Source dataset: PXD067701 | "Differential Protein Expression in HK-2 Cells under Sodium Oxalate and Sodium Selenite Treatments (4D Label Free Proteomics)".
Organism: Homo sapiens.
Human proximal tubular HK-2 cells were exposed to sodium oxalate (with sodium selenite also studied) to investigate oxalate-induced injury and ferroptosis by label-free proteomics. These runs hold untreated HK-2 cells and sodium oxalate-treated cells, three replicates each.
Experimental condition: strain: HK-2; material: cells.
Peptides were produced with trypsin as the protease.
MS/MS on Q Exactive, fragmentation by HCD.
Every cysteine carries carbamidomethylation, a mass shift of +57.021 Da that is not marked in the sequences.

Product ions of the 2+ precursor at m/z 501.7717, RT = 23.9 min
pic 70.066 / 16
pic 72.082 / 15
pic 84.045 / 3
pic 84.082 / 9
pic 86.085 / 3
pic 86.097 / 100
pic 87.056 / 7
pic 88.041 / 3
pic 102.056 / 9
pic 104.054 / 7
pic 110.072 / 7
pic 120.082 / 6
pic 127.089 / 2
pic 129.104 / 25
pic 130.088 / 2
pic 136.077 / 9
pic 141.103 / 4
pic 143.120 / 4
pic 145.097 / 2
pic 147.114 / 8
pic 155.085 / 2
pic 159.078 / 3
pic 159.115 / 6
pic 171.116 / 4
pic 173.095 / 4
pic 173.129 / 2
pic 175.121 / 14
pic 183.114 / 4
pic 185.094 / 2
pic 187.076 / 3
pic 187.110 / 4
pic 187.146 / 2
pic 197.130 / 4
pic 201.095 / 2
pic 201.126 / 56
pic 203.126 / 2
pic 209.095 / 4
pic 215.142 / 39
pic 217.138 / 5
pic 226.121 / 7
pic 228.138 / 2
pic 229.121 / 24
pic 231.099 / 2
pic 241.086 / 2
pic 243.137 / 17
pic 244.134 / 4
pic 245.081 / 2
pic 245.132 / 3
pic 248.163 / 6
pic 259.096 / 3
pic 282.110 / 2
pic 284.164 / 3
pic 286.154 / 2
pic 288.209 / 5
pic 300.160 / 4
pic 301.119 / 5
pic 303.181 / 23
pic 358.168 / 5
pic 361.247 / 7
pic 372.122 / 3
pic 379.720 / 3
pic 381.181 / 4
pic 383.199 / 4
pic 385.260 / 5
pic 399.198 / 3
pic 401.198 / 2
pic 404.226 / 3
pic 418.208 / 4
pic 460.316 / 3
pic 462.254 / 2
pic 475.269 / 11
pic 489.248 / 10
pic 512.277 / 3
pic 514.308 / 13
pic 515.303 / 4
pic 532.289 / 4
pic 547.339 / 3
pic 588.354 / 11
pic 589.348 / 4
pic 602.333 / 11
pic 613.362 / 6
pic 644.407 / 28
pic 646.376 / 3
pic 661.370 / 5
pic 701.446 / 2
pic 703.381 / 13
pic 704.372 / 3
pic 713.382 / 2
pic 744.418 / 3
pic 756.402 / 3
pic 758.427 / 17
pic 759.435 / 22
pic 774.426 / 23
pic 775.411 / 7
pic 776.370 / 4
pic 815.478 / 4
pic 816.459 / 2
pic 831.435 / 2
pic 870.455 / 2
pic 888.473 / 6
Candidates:
#1 DIATLADQR (99%)
Mods: none | Monoisotopic mass: 1001.5142 Da | Bonds covered: 7 of 8 | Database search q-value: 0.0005 | Protein: Importin-7 (IPO7, O95373) | Taxon: Homo sapiens | Observed mass: 1001.529 Da | Order taken from the database: D1-I2
Fragment matches: y1 175.121, y2 303.181, y3 418.208, y4 489.248, y4 2+ 245.132, y5 602.333, y6 703.381, y7 774.426, b2 229.121, b3 300.160, y2-NH3 286.154, y7-H2O 756.402, b4-H2O 383.199, a1 88.041, a2 201.126, immonium Q-NH3 84.045, immonium L/I 86.097